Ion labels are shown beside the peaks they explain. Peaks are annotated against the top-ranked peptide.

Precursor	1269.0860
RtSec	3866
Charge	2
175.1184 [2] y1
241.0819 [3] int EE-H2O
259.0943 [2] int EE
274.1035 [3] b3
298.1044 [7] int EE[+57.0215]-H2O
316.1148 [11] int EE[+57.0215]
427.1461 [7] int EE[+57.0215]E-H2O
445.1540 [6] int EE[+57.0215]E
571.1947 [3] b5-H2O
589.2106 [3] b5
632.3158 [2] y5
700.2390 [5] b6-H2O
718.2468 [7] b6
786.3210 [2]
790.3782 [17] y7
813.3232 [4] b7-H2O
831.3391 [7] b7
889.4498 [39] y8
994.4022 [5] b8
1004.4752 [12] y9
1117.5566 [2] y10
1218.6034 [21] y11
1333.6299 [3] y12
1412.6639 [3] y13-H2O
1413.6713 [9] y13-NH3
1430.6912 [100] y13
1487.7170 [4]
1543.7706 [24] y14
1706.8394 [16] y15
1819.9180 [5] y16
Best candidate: SGEE[+57.0215]EELYLPDTIDVGTSNQQR
Conf.: 40%
Also possible: SGEEE[+57.0215]ELYLPDTIDVGTSNQQR (confidence 35%)
Localization is not certain.
Precursor neutral mass: 2536.157 Da

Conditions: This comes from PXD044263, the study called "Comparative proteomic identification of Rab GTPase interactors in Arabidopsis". The specimen is from Arabidopsis thaliana. The sample: strain: Col-0; material: roots; treatment: naphthyl acetic acid; dose: 5 µM; time: 3 days after treatment (17 days growth); medium: 0.3x Murashige and Skoog, 1% sucrose, liquid; extract: anti-GFP co-immunoprecipitation of crosslinked microsomes. The proteins had been digested by trypsin. Spectrometer: Q Exactive.